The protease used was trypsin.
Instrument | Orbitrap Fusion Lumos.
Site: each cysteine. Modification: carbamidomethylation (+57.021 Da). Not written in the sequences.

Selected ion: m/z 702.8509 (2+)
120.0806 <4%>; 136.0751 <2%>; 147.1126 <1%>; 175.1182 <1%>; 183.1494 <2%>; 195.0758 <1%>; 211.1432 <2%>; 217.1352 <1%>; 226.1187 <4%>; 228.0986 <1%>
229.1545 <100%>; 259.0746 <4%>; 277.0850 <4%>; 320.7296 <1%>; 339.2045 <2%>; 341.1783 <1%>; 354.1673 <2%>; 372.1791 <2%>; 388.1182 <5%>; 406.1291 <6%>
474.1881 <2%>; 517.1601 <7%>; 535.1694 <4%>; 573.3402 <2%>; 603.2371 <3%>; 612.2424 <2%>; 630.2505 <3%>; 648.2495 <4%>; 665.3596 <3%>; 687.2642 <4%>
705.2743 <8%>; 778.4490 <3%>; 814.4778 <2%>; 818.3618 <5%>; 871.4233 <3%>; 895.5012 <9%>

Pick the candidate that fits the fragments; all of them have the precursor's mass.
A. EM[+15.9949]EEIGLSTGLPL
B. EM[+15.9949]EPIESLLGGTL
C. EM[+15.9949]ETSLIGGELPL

Answer: A
For the b and y ions, the match counts are 7 for A, 2 for B and 3 for C.

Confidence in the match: high, 99%
Matched peaks: {"229.1545": "y2", "277.0850": "b2", "406.1291": "b3", "535.1694": "b4", "648.2495": "b5", "705.2743": "b6", "818.3618": "b7", "211.1432": "y2-H2O", "259.0746": "b2-H2O", "388.1182": "b3-H2O", "517.1601": "b4-H2O", "687.2642": "b6-H2O", "354.1673": "int. EEI-H2O", "372.1791": "int. EEI"}